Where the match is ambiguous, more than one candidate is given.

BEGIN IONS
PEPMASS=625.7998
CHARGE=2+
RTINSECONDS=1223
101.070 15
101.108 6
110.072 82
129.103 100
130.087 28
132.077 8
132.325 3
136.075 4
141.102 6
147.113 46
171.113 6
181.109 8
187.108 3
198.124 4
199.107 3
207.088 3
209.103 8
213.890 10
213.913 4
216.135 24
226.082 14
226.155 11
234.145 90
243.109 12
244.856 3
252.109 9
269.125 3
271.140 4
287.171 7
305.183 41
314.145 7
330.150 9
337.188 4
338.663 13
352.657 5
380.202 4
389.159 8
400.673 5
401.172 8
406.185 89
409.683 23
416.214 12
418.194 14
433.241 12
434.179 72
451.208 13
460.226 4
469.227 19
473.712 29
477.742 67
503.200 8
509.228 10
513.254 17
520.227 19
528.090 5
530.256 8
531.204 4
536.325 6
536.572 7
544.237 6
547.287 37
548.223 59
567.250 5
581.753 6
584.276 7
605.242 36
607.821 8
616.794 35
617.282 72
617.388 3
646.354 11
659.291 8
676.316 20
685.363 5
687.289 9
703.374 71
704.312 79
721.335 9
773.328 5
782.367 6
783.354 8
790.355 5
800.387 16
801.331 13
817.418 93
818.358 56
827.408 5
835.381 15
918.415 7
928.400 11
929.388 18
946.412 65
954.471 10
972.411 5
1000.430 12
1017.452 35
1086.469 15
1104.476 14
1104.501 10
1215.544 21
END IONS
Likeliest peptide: (pyro)-QNAHNGVNQASK (0.99)
Intensity explained: 86%
Backbone bonds with an ion: 10 of 11
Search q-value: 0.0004
Source protein: Suprabasin (SBSN, Q6UWP8)
Residues: 528-539
Species: Homo sapiens
Interpreted peaks: 101.070 is Imm-Q, 101.108 is Imm-K, 110.072 is Imm-H, 129.103 is y1-H2O, 130.087 is y1-NH3, 147.113 is y1, 181.109 is internal AH-CO, 209.103 is internal AH, 216.135 is y2-H2O, 226.082 is b2, 234.145 is y2, 243.109 is internal NQ, 252.109 is internal HN, 269.125 is a3, 271.140 is internal NGV, 287.171 is y3-H2O, 305.183 is y3, 314.145 is internal NQA, 352.657 is b7 2+, 400.673 is b8-H2O 2+, 401.172 is b8-NH3 2+, 406.185 is a4, 409.683 is b8 2+, 416.214 is y4-NH3, 433.241 is y4, 434.179 is b4, 469.227 is y9-NH3 2+, 473.712 is b9 2+, 477.742 is y9 2+, 509.228 is b10 2+, 513.254 is y10 2+, 520.227 is a5, 530.256 is y5-NH3, 544.237 is b11-NH3 2+, 547.287 is y5, 548.223 is b5, 605.242 is b6, 616.794 is prec-H2O 2+, 617.282 is prec-NH3 2+, 646.354 is y6, 676.316 is a7, 685.363 is y7-H2O, 687.289 is b7-NH3, 703.374 is y7, 704.312 is b7, 790.355 is a8, 800.387 is y8-NH3, 801.331 is b8-NH3, 817.418 is y8, 818.358 is b8, 918.415 is a9, 928.400 is b9-H2O, 929.388 is b9-NH3, 946.412 is b9, 954.471 is y9, 1000.430 is b10-NH3, 1017.452 is b10, 1086.469 is b11-H2O, 1104.476 is b11

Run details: Origin (species): Homo sapiens. Undigested sample; no protease applied. Acquired on orbitrap.